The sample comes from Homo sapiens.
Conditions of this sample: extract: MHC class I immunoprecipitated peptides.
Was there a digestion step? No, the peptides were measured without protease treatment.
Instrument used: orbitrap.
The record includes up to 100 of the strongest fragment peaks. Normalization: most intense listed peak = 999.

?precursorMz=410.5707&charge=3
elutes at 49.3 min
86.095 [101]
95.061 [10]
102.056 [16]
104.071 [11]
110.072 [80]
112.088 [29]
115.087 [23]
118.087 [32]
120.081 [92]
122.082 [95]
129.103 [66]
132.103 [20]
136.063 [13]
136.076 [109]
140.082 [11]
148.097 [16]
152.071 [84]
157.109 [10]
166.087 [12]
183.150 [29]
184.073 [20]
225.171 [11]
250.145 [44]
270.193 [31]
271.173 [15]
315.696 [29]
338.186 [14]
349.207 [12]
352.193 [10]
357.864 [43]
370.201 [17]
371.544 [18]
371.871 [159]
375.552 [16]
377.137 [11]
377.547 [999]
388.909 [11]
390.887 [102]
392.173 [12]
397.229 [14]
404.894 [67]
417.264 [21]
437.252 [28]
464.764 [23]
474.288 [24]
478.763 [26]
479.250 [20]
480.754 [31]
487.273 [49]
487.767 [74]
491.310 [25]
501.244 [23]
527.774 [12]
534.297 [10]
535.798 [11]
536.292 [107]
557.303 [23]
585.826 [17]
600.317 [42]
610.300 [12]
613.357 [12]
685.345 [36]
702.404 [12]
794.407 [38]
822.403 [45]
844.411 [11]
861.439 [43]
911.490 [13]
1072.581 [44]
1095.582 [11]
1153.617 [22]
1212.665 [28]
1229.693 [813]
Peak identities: [(1229.693, "p"), (136.076, "immonium Y"), (86.095, "immonium L/I"), (120.081, "immonium F"), (404.894, "p-NH3^3+"), (600.317, "y4"), (118.087, "y1"), (270.193, "b2"), (480.754, "y7^2+"), (315.696, "b5^2+"), (112.088, "immonium R-NH3"), (437.252, "y3"), (478.763, "b7^2+"), (474.288, "b4"), (417.264, "b3"), (370.201, "y5-NH3^2+"), (397.229, "b6^2+"), (613.357, "b5-NH3"), (1095.582, "b8-NH3")]
ID: RLFGRYYRV
Estimated confidence: 0.99
Modifications: none; Calculated mass: 1228.6829 Da; Share of listed intensity explained: 36%; Protein: Dedicator of cytokinesis protein 10 (DOCK10, Q96BY6); Location: 1872-1880; Residues the ladder does not order: R1-L2